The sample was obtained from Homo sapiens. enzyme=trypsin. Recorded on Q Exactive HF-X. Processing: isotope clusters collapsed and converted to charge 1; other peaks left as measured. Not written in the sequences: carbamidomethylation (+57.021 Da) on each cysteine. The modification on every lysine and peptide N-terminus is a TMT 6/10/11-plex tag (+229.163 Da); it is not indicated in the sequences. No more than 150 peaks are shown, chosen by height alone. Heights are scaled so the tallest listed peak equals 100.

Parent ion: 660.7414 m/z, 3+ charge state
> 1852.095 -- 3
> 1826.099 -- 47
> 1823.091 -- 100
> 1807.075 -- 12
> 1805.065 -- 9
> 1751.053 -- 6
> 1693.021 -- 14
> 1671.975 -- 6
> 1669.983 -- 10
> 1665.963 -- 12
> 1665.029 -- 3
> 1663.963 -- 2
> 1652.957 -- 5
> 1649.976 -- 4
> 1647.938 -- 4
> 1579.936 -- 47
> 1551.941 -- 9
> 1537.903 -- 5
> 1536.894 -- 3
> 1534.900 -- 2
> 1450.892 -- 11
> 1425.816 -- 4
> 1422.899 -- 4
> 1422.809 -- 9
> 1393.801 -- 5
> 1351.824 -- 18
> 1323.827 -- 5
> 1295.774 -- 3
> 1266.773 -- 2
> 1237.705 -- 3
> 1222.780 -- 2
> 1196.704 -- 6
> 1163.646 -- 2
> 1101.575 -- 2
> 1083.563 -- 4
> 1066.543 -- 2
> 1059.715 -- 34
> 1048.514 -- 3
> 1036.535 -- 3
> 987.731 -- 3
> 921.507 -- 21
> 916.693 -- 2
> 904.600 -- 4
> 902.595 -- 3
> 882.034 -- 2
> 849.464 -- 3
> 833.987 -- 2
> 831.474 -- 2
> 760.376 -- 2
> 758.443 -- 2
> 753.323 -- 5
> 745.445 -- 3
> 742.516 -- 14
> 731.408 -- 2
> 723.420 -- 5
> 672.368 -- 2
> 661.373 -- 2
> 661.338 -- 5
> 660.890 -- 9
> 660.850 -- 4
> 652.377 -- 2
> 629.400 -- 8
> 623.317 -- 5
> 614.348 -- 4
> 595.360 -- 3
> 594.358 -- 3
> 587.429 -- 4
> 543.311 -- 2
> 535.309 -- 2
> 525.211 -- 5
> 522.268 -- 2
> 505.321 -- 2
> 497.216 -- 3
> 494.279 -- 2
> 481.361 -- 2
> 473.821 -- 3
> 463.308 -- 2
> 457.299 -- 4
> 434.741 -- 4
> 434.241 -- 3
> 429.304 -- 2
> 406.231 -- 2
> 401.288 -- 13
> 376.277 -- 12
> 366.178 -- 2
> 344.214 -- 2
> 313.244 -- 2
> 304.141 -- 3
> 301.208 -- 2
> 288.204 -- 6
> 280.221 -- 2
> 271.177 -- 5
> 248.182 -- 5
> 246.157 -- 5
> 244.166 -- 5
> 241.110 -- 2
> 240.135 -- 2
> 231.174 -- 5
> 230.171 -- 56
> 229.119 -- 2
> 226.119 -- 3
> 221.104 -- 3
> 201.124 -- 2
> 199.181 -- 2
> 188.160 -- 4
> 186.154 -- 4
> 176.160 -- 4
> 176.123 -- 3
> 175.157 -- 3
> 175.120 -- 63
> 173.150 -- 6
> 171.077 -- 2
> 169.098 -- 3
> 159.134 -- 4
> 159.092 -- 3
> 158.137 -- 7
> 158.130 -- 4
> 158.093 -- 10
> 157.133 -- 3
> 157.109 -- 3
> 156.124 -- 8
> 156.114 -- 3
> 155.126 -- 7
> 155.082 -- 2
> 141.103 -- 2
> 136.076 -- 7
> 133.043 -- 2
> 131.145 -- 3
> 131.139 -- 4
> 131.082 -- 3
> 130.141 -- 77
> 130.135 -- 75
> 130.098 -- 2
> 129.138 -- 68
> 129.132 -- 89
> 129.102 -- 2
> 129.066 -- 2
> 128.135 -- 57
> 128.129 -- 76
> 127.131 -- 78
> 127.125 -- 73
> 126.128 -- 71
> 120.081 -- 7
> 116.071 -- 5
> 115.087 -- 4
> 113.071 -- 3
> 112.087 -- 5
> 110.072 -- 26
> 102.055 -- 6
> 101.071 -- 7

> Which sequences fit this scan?
KKDYEVELLR - 0.99

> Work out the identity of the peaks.
immonium E = 102.06 | immonium R-NH3 = 112.09 | tag reporter = 126.13 | tag reporter = 127.13 | tag reporter = 127.13 | tag reporter = 128.13 | tag reporter = 128.14 | tag reporter = 129.13 | tag reporter = 129.14 | tag reporter = 130.14 | tag reporter = 130.14 | tag reporter = 131.14 | tag reporter = 131.15 | immonium Y = 136.08 | y1-H2O+ = 157.11 | y1-NH3+ = 158.09 | y1+ = 175.12 | y1+ isotope = 176.12 | tag ion = 230.17 | tag ion isotope = 231.17 | y2-NH3+ = 271.18 | y2+ = 288.20 | y3+ = 401.29 | b1+ = 587.43 | y5+ = 629.40 | y6+ = 758.44 | a2+ = 916.69 | y7+ = 921.51 | y8+ = 1036.54 | b3+ = 1059.72 | b4+ = 1222.78 | a5+ = 1323.83 | b5+ = 1351.82 | y9+ = 1393.80 | a6+ = 1422.90 | b6+ = 1450.89 | a7+ = 1551.94 | b7+ = 1579.94 | a8+ = 1665.03 | b8+ = 1693.02

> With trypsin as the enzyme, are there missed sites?
Total missed: 2 (after K1 and K2).

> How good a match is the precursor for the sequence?
Compared with the calculated m/z (660.7414), the error amounts to 0.0 ppm.